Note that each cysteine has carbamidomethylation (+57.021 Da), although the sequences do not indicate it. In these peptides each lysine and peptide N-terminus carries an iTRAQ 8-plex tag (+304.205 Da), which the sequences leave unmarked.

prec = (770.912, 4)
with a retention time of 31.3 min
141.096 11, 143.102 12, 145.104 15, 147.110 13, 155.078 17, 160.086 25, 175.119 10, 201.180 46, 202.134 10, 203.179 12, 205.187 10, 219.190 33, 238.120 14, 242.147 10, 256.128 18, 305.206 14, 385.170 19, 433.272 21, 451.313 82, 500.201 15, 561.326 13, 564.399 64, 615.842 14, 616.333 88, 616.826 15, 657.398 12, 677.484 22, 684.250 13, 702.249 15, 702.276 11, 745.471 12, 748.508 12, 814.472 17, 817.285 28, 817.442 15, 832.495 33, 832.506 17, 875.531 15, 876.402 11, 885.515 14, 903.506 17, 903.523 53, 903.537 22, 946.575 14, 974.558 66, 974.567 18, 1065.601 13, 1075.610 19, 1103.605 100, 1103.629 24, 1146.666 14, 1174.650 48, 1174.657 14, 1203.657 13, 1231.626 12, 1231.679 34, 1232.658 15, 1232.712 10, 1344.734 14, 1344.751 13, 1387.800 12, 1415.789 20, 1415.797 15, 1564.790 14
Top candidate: RAAAASAAEAGIATPGTEDSDDALLK (near certain, 99%)
Calculated monoisotopic mass: 3079.6247 Da; Intensity explained: 53%; Protein match: 26S proteasome non-ATPase regulatory subunit 4 (Psmd4, O35226); Taxon: Mus musculus
Fragment matches: [(238.120, "int TPG-H2O"), (242.147, "int AGI"), (256.128, "int TPG"), (385.170, "int PGTE"), (451.313, "y1"), (500.201, "int PGTED"), (564.399, "y2"), (616.333, "b11++"), (657.398, "b4-NH3"), (677.484, "y3"), (745.471, "b5"), (814.472, "b6-H2O"), (832.495, "b6"), (875.531, "a7"), (885.515, "b7-H2O"), (903.537, "b7"), (946.575, "a8"), (974.567, "b8"), (1065.601, "y7"), (1075.610, "a9"), (1103.605, "b9"), (1174.650, "b10"), (1231.679, "b11"), (1344.751, "b12"), (1387.800, "a13"), (1415.789, "b13"), (1564.790, "y12")]

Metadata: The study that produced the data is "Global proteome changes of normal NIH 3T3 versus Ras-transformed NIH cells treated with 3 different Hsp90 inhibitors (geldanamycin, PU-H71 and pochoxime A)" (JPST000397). Material from Mus musculus was analysed. Recorded for this sample: material: cultured fibroblast cells; time: 24 h treatment; medium: DMEM with 10% fetal bovine serum; mixed in run: normal NIH-3T3 and Ras-transformed NIH-3T3 cells treated with vehicle (DMSO), geldanamycin, PU-H71 or pochoxime A. Proteins were digested with trypsin. The measurements were made on TripleTOF 5600.